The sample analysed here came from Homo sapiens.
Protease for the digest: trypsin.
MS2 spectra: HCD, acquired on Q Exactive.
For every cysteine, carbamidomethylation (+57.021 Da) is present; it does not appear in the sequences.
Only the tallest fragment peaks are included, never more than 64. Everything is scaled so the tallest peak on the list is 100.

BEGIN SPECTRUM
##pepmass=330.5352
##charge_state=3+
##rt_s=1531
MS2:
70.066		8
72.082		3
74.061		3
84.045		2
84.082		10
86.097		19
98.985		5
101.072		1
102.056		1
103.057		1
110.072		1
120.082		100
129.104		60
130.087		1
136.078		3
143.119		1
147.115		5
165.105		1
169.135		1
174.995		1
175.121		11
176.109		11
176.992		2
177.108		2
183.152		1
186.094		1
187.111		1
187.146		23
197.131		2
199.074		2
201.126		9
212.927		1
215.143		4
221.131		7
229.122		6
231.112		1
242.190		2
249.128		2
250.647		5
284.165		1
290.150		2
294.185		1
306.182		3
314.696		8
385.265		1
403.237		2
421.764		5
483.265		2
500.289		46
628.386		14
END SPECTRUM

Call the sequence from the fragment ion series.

Converting the precursor at m/z 330.5352 (3+) to neutral mass gives 988.584 Da.

y ladder, starting at 19.018 for water plus a proton, read from the C-terminus:
y1 175.121: +156.103 = R
y2 290.150: +115.029 = D
y3 403.237: +113.087 = L/I
y4 500.289: +97.052 = P
y5 628.386: +128.097 = K
From the final y ion to the full peptide (MH+): 361.21 = a gap, not read here

Combined: [gap 361.21]KPLDR. These steps give only the mass of each gap. Any L could be I.

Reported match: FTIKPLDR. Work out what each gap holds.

361.21 = FTI (calculated 361.200)
Its calculated mass is 988.571 Da, and the precursor gives 988.584.

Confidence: very strong
Peak labels: {"70.066": "immonium P", "74.061": "immonium T", "84.082": "immonium K-NH3", "86.097": "immonium L/I", "120.082": "immonium F", "175.121": "y1", "187.146": "internal-TI-CO", "197.131": "internal-TI-H2O", "201.126": "internal-LD-CO", "215.143": "internal-TI", "221.131": "a2", "229.122": "internal-LD", "242.190": "internal-IK", "249.128": "b2", "250.647": "y4++", "290.150": "y2", "294.185": "b5++", "306.182": "y5-NH3++", "314.696": "y5++", "403.237": "y3", "421.764": "y7++", "483.265": "y4-NH3", "500.289": "y4", "628.386": "y5"}